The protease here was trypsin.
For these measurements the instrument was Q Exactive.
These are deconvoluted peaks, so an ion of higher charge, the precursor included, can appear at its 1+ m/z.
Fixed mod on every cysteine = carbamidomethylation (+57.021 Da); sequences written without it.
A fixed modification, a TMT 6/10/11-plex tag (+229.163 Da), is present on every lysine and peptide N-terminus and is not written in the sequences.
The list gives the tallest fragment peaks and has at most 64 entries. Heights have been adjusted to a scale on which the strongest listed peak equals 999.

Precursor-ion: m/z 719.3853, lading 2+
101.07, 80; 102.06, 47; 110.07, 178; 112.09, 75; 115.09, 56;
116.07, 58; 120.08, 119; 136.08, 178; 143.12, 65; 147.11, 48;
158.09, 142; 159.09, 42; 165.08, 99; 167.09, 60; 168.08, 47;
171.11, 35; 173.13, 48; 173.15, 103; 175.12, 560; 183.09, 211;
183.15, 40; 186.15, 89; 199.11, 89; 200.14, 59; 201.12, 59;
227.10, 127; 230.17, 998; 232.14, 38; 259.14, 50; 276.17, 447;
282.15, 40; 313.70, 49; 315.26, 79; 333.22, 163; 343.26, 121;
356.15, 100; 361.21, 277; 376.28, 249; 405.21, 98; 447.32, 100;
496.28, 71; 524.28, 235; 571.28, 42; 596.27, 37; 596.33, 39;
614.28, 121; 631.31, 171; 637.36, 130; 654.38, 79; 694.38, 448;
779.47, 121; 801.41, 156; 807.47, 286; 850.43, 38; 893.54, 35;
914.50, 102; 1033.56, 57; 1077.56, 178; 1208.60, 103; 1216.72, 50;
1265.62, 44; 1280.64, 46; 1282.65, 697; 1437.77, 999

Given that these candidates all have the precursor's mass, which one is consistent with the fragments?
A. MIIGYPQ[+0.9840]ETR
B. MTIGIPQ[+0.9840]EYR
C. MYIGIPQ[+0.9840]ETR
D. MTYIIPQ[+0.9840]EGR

Best fit: C
Matches (b and y ions) = 8 for A, 4 for B, 13 for C and 4 for D.

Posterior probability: 0.98
Peak assignments: 102.06 = imm. E | 112.09 = imm. R-NH3 | 136.08 = imm. Y | 158.09 = y1-NH3 | 175.12 = y1 | 230.17 = intact tag | 259.14 = y2-NH3 | 276.17 = y2 | 333.22 = a1 | 356.15 = internal PQ[+0.9840]E | 361.21 = b1 | 405.21 = y3 | 496.28 = a2 | 524.28 = b2 | 614.28 = y5-NH3 | 631.31 = y5 | 637.36 = b3 | 694.38 = b4 | 779.47 = a5 | 801.41 = y7 | 807.47 = b5 | 914.50 = y8 | 1033.56 = b7 | 1077.56 = y9 | 1437.77 = p